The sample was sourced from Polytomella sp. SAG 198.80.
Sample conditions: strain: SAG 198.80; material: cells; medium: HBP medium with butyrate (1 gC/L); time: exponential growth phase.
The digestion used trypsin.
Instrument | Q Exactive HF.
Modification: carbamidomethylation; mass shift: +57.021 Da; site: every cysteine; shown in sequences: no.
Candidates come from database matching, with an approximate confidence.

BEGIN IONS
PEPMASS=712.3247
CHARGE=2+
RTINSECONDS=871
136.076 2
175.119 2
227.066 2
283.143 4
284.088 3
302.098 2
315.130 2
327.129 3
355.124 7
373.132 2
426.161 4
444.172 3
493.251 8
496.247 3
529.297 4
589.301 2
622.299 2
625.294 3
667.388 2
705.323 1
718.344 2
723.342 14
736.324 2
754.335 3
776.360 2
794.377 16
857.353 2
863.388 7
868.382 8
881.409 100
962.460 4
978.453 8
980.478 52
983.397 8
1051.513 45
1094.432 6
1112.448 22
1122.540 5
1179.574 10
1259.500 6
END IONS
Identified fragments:
| m/z | ion |
|---|---|
| 175.12 | y1 |
| 493.25 | y4 |
| 622.30 | y5 |
| 723.34 | y6 |
| 794.38 | y7 |
| 881.41 | y8 |
| 980.48 | y9 |
| 1051.51 | y10 |
| 1179.57 | y12 |
| 302.10 | b3 |
| 373.13 | b4 |
| 444.17 | b5 |
| 776.36 | y7-H2O |
| 962.46 | y9-H2O |
| 227.07 | b2-H2O |
| 284.09 | b3-H2O |
| 355.12 | b4-H2O |
| 426.16 | b5-H2O |
| 315.13 | internal DGAA |
Hits:
1. EDGAAVSATEGFNR (prob. 99%)
Mods: none | Formula: C58H90N18O24 | Mass error: -1.9 ppm | Explained intensity: 74% | Observed mass: 1422.635 Da